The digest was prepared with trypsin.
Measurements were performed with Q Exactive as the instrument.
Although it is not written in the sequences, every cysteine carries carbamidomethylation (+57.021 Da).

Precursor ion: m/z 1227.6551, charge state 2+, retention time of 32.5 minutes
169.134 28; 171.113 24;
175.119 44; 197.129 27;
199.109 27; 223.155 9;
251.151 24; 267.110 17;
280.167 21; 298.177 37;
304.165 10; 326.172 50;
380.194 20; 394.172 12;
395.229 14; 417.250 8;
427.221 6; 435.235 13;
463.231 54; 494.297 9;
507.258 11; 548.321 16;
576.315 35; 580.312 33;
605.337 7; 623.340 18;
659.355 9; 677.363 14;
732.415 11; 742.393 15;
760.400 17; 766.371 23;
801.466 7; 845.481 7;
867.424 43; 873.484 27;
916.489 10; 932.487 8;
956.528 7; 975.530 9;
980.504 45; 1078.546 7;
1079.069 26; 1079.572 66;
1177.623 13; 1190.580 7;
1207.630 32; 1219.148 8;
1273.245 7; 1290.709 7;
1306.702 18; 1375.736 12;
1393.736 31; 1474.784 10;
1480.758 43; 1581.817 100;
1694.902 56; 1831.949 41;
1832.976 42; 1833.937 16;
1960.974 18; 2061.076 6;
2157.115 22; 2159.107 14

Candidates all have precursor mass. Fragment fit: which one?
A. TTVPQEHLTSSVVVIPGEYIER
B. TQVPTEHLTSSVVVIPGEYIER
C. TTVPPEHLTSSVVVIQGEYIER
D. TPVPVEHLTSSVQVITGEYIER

D, namely TPVPVEHLTSSVQVITGEYIER. Count of matched b and y ions: 6 for A, 6 for B, 6 for C and 28 for D.

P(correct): 99%
Labelled peaks:
1581.817 → y14
1079.572 → y9
1694.902 → y15
463.231 → int PVEH
326.172 → int PVE
980.504 → y8
175.119 → y1
867.424 → y7
1480.758 → y13
1831.949 → y16
298.177 → b3
576.315 → int PVEHL
580.312 → y4
1207.630 → y10
1393.736 → y12
169.134 → int PV-CO
199.109 → b2
873.484 → b8
197.129 → int PV
1079.069 → y19^2+
171.113 → a2
251.151 → int HL
766.371 → y6
2157.115 → y19
280.167 → b3-H2O
380.194 → int EHL
1960.974 → y17
1306.702 → y11
623.340 → b6
760.400 → b7
267.110 → int EH
742.393 → b7-H2O
677.363 → int PVEHLT
395.229 → b4
1375.736 → b13
916.489 → y16^2+
304.165 → y2
1474.784 → b14
659.355 → int PVPVEH
494.297 → b5
223.155 → int HL-CO
417.250 → y3
1219.148 → precursor-NH3^2+
605.337 → b6-H2O
956.528 → b9-H2O